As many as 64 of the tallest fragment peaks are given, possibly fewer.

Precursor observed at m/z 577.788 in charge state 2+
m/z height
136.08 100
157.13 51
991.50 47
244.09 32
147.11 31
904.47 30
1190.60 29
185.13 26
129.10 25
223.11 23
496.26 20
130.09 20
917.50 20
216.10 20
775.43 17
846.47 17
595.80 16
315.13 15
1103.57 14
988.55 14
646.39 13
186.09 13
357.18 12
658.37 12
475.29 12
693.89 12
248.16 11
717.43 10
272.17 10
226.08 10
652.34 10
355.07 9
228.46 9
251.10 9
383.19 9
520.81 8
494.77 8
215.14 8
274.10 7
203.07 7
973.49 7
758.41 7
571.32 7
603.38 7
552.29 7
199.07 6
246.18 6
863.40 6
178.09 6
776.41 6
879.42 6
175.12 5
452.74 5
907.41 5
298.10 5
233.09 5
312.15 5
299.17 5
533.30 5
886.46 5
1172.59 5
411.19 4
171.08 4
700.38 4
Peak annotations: 136.08 immonium Y | 991.50 y8 | 147.11 y1 | 904.47 y7 | 129.10 y1-H2O | 223.11 a2 | 496.26 y8(2+) | 130.09 y1-NH3 | 775.43 y6 | 646.39 y5 | 248.16 y2 | 251.10 b2 | 973.49 y8-H2O | 758.41 y6-NH3 | 879.42 a7 | 452.74 y7(2+) | 907.41 b7 | 233.09 b2-H2O | 533.30 y4 | 886.46 y7-H2O
Ranking:
  YSEELRETK (0.99)
Modifications: none
Chemical formula: C49H79N13O19
Calculated monoisotopic mass: 1153.5615 Da
Bonds covered: 7 of 8
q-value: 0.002
Source protein: Prelamin-A/C (LMNA, P02545)
Location: 211-219
Cleavage: one end was not made by the enzyme
Residues the ladder does not order: R6-E7

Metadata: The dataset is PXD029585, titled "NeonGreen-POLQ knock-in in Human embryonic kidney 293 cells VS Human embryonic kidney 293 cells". The analysed material came from Homo sapiens. Experimental condition: strain: HEK-293T; material: nuclear extract; extract: mNeonGreen-Trap immunoprecipitation. Enzyme: trypsin. Instrument = Orbitrap Exploris 480; fragmentation = HCD.